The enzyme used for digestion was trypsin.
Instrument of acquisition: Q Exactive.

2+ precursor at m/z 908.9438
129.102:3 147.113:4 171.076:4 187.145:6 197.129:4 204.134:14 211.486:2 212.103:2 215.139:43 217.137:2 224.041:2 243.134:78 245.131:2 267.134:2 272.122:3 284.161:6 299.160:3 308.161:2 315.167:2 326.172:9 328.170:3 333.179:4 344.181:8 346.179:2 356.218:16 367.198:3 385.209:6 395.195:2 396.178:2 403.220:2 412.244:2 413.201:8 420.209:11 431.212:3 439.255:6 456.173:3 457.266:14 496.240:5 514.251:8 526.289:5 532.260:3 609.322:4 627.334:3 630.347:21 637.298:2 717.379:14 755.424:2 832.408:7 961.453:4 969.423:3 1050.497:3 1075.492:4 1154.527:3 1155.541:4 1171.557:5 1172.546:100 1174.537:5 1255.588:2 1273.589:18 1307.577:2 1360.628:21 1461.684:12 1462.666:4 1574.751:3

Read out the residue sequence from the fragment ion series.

For precursor m/z 908.9438 and charge 2+: neutral mass 1815.873 Da.

y-ion series, C-terminus onward, starting at 19.018 (water plus a proton):
y1 147.113: +128.095 = K
y2 204.134: +57.021 = G
y3 333.179: +129.045 = E
y4 420.209: +87.030 = S
y6 630.347: +210.138 = possibly L/I + P (order not shown)
y7 717.379: +87.032 = S
y8 832.408: +115.029 = D
y9 961.453: +129.045 = perhaps E
y10 1075.492: +114.039 = N
y11 1172.546: +97.054 = P
y12 1273.589: +101.043 = T
y13 1360.628: +87.039 = S
y14 1461.684: +101.056 = T
y15 1574.751: +113.067 = L/I
What is left from the last y ion to MH+: 242.13 = possibly E + L/I, or K + N (order not shown)

Here is the b series, read from the N-terminus and starting from a proton (1.007):
b2 243.134: +242.127 = possibly E + L/I, or K + N (order not shown)
b3 356.218: +113.084 = L/I
b4 457.266: +101.048 = T

These singly charged ions give only part of the sequence: [242.127 Da]LTSTPN[129.045 Da]DS[210.138 Da]SEGK. Read L as L or I.

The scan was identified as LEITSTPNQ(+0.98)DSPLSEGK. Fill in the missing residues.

The gap of 242.127 is LE, calculated 242.127.
The gap of 129.045 is Q(+0.98), calculated 129.043.
The gap of 210.138 is PL, calculated 210.137.
Calculated mass 1815.874 Da; observed 1815.873 Da.

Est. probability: 85%
Other contenders: LEITSTPN(+0.98)QDSPLSEGK (prob. 15%)
Peaks accounted for for the first candidate: 129.102 (y1-H2O), 147.113 (y1), 204.134 (y2), 212.103 (internal-PN), 215.139 (a2), 243.134 (b2), 315.167 (y3-H2O), 326.172 (internal-EIT-H2O), 333.179 (y3), 344.181 (internal-EIT), 356.218 (b3), 385.209 (internal-SPLS), 403.220 (internal-ITST), 413.201 (internal-DSPL), 420.209 (y4), 431.212 (internal-EITS), 439.255 (b4-H2O), 456.173 (internal-PNQ(+0.98)D), 457.266 (b4), 526.289 (b5-H2O), 627.334 (b6-H2O), 630.347 (y6), 637.298 (y12 2+), 717.379 (y7), 832.408 (y8), 961.453 (y9), 1075.492 (y10), 1154.527 (y11-H2O), 1172.546 (y11), 1255.588 (y12-H2O), 1273.589 (y12), 1360.628 (y13), 1461.684 (y14), 1574.751 (y15)